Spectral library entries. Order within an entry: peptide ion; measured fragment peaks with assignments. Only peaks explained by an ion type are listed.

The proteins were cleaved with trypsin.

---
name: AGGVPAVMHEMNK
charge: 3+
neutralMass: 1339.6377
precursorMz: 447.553
msms:
  101.071: 12  # a2
  110.071: 58  # immonium H
  129.066: 18  # b2
  129.102: 100  # y1-H2O
  130.086: 35  # y1-NH3
  147.113: 53  # y1
  186.087: 25  # b3
  528.750: 30  # y9 2+
  658.295: 12  # y5
  789.335: 16  # y6
  888.404: 16  # y7
  959.440: 13  # y8
Estimated confidence: 0.99

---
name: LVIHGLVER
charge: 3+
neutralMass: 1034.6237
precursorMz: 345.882
msms:
  110.071: 31  # immonium H
  158.092: 3  # y1-NH3
  175.119: 16  # y1
  185.165: 32  # a2
  195.087: 7  # internal HG
  213.159: 5  # b2
  223.155: 5  # internal IH-CO
  229.118: 1  # internal VE
  251.150: 14  # internal IH
  287.134: 2  # y2-NH3
  304.161: 3  # y2
  308.171: 4  # internal IHG
  350.218: 6  # internal VIH
  355.700: 100  # y6 2+
  386.203: 2  # y3-NH3
  403.229: 9  # y3
  407.240: 3  # internal VIHG
  412.242: 9  # y7 2+
  461.776: 4  # y8 2+
  516.313: 9  # y4
  520.323: 2  # b5
  556.307: 2  # y5-NH3
  573.335: 77  # y5
  693.367: 1  # y6-NH3
  710.393: 27  # y6
Estimated confidence: 0.99

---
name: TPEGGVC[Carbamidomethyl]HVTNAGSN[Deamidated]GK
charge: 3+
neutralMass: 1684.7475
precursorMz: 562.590
msms:
  110.072: 83  # immonium H
  129.102: 54  # y1-H2O
  130.086: 8  # y1-NH3
  147.113: 14  # y1
  171.113: 70  # a2
  186.087: 7  # internal NA
  186.123: 9  # y2-H2O
  199.107: 73  # b2
  204.134: 100  # y2
  216.098: 12  # internal TN
  227.102: 37  # internal PE
  310.139: 9  # b3-H2O
  319.161: 28  # y3
  397.164: 10  # internal VC[Carbamidomethyl]H
  406.192: 9  # y4
  419.679: 12  # b8 2+
  463.214: 28  # y5
  528.907: 25  # y16 3+
  529.240: 41  # y16 3+ 13C
  534.250: 29  # y6
  573.252: 13  # y11 2+
  648.294: 26  # y7
  651.299: 9  # y13 2+
  679.805: 62  # y14 2+
  683.281: 8  # b7-H2O
  701.289: 8  # b7
  735.320: 10  # y15-H2O 2+
  744.329: 56  # y15 2+
  749.340: 100  # y8
  848.410: 48  # y9
Estimated confidence: 0.99